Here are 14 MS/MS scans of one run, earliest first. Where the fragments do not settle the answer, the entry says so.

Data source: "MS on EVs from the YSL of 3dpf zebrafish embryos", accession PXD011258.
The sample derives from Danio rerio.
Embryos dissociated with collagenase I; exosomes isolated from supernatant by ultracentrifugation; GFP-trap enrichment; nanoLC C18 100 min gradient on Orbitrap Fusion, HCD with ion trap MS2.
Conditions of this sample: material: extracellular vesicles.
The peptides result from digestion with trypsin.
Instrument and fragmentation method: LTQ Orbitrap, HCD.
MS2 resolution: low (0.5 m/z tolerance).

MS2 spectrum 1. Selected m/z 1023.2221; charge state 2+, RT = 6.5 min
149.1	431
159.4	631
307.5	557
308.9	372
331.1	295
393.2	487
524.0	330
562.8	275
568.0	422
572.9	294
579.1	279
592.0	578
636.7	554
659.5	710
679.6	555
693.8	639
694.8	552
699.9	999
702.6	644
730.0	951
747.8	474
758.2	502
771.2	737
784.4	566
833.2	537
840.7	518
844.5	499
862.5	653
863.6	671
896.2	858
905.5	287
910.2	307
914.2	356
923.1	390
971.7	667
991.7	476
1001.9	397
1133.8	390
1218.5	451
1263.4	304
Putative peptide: unassigned
Neutral mass: 2044.430 Da

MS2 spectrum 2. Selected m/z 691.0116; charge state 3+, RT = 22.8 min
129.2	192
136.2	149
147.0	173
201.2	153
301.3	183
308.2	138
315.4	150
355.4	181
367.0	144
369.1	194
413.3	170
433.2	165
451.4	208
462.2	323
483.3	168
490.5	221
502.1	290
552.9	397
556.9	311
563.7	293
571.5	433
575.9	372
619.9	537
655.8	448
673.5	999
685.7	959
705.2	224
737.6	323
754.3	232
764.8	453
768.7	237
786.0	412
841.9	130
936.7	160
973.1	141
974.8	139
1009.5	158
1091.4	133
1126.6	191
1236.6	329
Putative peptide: no peptide assigned
Neutral mass: 2070.013 Da

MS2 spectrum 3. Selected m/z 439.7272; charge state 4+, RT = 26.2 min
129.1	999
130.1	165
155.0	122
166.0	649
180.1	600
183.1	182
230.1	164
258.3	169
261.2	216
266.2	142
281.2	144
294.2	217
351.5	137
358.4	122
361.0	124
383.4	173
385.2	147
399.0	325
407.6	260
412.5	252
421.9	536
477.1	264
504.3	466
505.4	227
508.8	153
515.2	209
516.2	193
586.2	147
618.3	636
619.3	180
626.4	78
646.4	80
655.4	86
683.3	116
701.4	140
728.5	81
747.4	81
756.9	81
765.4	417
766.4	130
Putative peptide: unassigned
Neutral mass: 1754.880 Da

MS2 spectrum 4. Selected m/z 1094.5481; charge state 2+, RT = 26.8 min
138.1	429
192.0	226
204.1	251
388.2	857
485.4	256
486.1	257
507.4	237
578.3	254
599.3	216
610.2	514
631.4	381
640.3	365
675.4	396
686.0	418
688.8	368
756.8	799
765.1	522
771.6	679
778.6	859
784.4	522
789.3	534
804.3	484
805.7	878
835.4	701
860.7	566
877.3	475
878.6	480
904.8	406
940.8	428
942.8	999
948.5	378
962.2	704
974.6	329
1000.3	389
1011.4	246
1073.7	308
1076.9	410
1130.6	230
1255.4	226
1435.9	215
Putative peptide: no reliable match
Neutral mass: 2187.082 Da

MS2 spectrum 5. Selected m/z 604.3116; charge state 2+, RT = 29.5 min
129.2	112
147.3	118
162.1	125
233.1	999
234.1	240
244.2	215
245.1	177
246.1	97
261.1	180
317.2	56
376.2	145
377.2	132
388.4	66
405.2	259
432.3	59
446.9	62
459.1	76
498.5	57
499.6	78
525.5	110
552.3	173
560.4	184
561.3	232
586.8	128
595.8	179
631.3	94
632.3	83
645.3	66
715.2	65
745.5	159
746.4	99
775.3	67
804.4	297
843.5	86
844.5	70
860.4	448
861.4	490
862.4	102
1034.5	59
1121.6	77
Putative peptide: unassigned
Neutral mass: 1206.609 Da

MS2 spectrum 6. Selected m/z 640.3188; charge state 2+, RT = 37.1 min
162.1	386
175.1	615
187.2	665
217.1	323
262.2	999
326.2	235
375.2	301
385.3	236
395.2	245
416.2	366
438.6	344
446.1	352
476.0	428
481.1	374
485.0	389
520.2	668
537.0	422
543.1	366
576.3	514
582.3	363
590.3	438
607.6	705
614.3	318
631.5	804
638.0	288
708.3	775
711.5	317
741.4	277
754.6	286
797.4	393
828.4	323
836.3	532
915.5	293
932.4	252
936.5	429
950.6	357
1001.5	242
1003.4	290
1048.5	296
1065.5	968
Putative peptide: LTDNQTSTMIR
Est. probability: 98%
Other possibilities: none in contention
Modifications: none
Chemical formula: C51H90N16O20S
Calculated monoisotopic mass: 1278.6238 Da
Backbone bonds with an ion: 6 of 10
Organism: Danio rerio
Neutral mass: 1278.623 Da
Residues whose order the peaks leave open: L1-T2, T6-S7, T8-I10
Ions assigned:
1065.5	y9
631.5	prec-18^2+
708.3	y6
520.2	y4
187.2	a2
175.1	y1
836.3	y7
476.0	y8^2+
950.6	y8
1048.5	y9-17
932.4	y8-18

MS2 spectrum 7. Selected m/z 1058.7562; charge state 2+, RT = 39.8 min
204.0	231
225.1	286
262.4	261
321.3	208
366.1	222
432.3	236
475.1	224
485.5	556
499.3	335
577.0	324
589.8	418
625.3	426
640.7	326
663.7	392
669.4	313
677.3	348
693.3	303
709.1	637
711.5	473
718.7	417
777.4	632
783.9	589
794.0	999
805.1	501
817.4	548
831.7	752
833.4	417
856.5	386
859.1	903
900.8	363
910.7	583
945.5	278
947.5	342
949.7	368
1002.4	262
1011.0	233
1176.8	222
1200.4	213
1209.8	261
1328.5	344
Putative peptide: no confident match
Neutral mass: 2115.498 Da

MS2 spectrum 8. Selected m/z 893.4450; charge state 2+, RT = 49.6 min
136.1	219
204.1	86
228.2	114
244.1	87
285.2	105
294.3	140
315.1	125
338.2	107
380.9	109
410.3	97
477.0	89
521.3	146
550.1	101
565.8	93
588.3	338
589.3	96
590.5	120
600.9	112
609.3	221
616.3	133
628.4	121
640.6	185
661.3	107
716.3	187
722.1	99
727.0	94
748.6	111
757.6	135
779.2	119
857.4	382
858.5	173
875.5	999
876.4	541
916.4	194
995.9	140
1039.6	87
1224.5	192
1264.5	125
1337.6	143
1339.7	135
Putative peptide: no confident match
Neutral mass: 1784.875 Da

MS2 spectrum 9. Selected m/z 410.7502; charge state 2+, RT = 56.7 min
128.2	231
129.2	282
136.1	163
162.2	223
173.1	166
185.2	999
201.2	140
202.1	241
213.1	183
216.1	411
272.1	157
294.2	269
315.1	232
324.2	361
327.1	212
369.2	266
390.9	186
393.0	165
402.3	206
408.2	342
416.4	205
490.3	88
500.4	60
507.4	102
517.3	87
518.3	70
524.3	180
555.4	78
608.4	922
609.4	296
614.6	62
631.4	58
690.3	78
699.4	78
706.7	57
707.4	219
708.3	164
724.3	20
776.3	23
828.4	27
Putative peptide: LVTVNFK
Est. probability: 90%
Other possibilities: none in contention
Modifications: none
Chemical formula: C39H65N9O10
Calculated monoisotopic mass: 819.4854 Da
Backbone bonds with an ion: 5 of 6
Organism: Danio rerio
Neutral mass: 819.486 Da
Residues whose order the peaks leave open: F6-K7
Ions assigned:
185.2	a2
608.4	y5
408.2	y3
609.4	y5 iso1
129.2	y1-18
294.2	y2
707.4	y6
213.1	b2
507.4	y4
490.3	y4-17
690.3	y6-17

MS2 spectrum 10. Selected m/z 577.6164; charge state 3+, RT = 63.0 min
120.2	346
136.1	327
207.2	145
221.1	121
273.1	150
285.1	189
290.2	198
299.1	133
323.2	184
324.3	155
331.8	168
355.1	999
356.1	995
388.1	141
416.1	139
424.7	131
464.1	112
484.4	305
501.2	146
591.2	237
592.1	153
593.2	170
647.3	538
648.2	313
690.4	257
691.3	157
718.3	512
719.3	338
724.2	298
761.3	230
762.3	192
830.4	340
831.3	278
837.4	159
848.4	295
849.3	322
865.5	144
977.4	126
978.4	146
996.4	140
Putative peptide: none found
Neutral mass: 1729.827 Da

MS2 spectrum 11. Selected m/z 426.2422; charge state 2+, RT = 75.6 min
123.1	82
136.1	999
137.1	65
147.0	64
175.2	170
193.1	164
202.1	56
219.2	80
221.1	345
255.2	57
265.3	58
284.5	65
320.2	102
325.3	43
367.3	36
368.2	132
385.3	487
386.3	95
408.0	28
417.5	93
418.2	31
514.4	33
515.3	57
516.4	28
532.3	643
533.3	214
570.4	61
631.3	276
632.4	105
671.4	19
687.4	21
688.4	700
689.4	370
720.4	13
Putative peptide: YGVFPLR
Est. probability: 90%
Other possibilities: none in contention
Modifications: none
Chemical formula: C42H62N10O9
Calculated monoisotopic mass: 850.4701 Da
Backbone bonds with an ion: 5 of 6
Neutral mass: 850.470 Da
Residues whose order the peaks leave open: P5-L6
Ions assigned:
688.4	y6
532.3	y4
385.3	y3
689.4	y6 iso1
221.1	b2
631.3	y5
533.3	y4 iso1
175.2	y1
193.1	a2
368.2	y3-17
632.4	y5 iso1
320.2	b3
386.3	y3 iso1
417.5	prec-18^2+
515.3	y4-17
367.3	y3-18
514.4	y4-18
671.4	y6-17

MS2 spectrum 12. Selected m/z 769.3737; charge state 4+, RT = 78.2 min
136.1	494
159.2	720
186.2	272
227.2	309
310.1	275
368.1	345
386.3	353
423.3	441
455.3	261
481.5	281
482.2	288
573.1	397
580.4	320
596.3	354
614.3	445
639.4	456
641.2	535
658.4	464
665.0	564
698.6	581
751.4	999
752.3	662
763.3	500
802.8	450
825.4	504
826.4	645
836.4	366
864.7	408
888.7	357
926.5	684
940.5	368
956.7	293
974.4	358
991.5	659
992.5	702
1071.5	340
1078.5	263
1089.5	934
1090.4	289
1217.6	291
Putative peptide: no reliable match
Neutral mass: 3073.466 Da

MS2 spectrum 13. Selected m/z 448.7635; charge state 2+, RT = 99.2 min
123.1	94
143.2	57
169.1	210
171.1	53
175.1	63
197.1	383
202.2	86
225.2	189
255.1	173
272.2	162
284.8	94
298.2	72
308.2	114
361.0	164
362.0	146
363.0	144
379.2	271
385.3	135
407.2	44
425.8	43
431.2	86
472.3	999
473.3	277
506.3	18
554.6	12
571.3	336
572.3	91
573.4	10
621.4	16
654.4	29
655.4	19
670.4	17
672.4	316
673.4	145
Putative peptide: not identified
Neutral mass: 895.512 Da

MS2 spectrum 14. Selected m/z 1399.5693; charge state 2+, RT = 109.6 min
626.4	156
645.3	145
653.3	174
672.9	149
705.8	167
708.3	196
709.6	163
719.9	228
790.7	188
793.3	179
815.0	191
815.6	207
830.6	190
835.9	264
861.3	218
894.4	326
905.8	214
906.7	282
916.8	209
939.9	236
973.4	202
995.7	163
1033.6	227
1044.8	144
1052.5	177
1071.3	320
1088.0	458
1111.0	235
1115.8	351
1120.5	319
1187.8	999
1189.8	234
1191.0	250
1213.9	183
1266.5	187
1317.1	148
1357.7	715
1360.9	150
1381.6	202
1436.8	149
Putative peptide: unidentified
Neutral mass: 2797.124 Da